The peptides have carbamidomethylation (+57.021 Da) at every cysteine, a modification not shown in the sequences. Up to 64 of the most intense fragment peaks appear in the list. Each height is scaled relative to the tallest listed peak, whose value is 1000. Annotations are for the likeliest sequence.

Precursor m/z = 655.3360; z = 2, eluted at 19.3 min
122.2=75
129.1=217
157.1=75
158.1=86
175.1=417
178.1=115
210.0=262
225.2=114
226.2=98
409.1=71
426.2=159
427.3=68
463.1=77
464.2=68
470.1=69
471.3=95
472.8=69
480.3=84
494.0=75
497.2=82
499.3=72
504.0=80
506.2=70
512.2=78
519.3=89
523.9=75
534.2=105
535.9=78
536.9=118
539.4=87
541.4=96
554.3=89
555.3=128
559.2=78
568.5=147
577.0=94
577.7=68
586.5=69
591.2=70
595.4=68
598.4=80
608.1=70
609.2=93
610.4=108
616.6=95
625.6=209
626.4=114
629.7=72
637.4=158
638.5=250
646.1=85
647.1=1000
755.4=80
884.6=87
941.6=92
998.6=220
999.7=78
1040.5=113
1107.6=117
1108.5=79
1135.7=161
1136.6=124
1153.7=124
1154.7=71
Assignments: 129.1 -> a1 | 157.1 -> y1-H2O | 158.1 -> y1-NH3 | 175.1 -> y1 | 409.1 -> y3-NH3 | 426.2 -> y3 | 471.3 -> y7++ | 480.3 -> b4-NH3 | 497.2 -> b4 | 555.3 -> y4 | 568.5 -> b9++ or y9-H2O++ | 598.4 -> a5 | 755.4 -> b6 | 884.6 -> b7 | 941.6 -> y7 | 998.6 -> b8 | 999.7 -> b8 isotope | 1040.5 -> y8 | 1107.6 -> a9 | 1135.7 -> b9 | 1136.6 -> b9 isotope | 1153.7 -> y9 | 1154.7 -> y9 isotope
Peptide call: RLVQEEENHR
Assignment confidence: 99%
Could also be: none
Elemental formula: C53H88N20O19 | Mass error: +3.0 ppm | Share of listed intensity explained: 37% | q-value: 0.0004 | Protein: Paraflagellar rod component, putative (Tb11.01.5100, Q382I7) | Position in protein: 19-28

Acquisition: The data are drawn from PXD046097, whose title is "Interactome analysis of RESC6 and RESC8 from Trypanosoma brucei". The sample was taken from Trypanosoma brucei. The sample: strain: procyclic form 29-13; material: mitochondrial extract; extract: streptavidin pulldown of biotinylated proteins; genotype: RESC8-TurboID, RESC14 RNAi. The peptides result from digestion with trypsin. Instrument and fragmentation method: Orbitrap Fusion Lumos, HCD. MS2 resolution: low (0.5 m/z tolerance).